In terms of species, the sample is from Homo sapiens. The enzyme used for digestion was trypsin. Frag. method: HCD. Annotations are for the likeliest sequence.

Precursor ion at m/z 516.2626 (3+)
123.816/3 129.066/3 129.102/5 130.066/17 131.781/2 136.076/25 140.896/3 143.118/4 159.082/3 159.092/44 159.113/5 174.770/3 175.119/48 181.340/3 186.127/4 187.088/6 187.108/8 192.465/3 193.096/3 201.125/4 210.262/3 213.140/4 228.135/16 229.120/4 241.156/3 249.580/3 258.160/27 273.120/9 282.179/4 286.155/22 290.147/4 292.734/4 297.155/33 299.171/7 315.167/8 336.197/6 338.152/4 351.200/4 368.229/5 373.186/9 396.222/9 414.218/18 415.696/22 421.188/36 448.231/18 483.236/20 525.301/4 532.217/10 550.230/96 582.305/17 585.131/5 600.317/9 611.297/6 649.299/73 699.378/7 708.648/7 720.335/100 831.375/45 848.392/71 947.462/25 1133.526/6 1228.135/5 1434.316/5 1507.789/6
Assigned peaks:
- y1 +R, 175.119
- y2 +D, 290.147
- y3 +M, 421.188
- y4 +E, 550.230
- y5 +V, 649.299
- y6 +A, 720.335
- y7 +Q, 848.392
- y8 +V, 947.462
- b2 +AG, 129.066
- b3 +V, 228.135
- b4 +S, 315.167
- b6 +VW, 600.317
- b7 +V, 699.378
- y2-NH3, 273.120
- y4-H2O, 532.217
- y7-NH3, 831.375
- y7-H2O^2, 415.696
- b4-H2O, 297.155
- b5-H2O, 396.222
- b6-H2O, 582.305
- int. VS-CO, 159.113
- int. VS, 187.108
- int. VE-CO, 201.125
- int. VE, 229.120
- int. VW-CO, 258.160
- int. VW, 286.155
- int. VQA, 299.171
- int. SVW, 373.186
- imm(W), 159.092
Assignment: AGVSVWVQAVEMDR (prob. 99%)
Formula: C67H107N19O21S; Explained intensity: 77%; Organism: Homo sapiens; Neutral mass: 1545.766 Da